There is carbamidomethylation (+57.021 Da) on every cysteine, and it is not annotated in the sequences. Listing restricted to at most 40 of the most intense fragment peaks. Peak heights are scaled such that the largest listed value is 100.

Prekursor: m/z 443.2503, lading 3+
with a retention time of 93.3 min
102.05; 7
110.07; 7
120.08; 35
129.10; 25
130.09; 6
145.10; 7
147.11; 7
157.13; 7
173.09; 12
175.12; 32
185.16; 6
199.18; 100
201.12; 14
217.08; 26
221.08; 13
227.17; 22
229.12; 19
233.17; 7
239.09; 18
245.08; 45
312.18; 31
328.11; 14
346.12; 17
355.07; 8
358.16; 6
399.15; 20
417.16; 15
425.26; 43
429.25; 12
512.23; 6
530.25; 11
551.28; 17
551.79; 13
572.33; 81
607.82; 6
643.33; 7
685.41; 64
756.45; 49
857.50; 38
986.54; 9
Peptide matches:
1) LLDETALFLHR (0.99)
Theoretical neutral mass: 1326.7296 Da
Intensity explained: 83%
Bond coverage: 10 of 10
Measured neutral mass: 1326.729 Da
Order taken from the database: none
Fragment ions:
- y1 +R, 175.12
- y2 +H, 312.18
- y3 +L, 425.26
- y4 +F, 572.33
- y5 +L, 685.41
- y6 +A, 756.45
- y7 +T, 857.50
- y7^2+, 429.25
- y8 +E, 986.54
- y9^2+ +D, 551.28
- y10^2+ +L, 607.82
- b2 +LL, 227.17
- b6, 643.33
- a2, 199.18
- TA-28 internal, 145.10
- TA internal, 173.09
- LD-28 internal, 201.12
- DE-28 internal, 217.08
- LD internal, 229.12
- DE internal, 245.08
- DET-18 internal, 328.11
- DET internal, 346.12
- LDE internal, 358.16
- DETA internal, 417.16
- imm(E), 102.05
- imm(H), 110.07
- imm(F), 120.08

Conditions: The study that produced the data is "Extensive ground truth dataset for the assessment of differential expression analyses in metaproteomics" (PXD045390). The sample was digested using trypsin. Mass spectrometer: Orbitrap Exploris 480. Fragmentation method: HCD.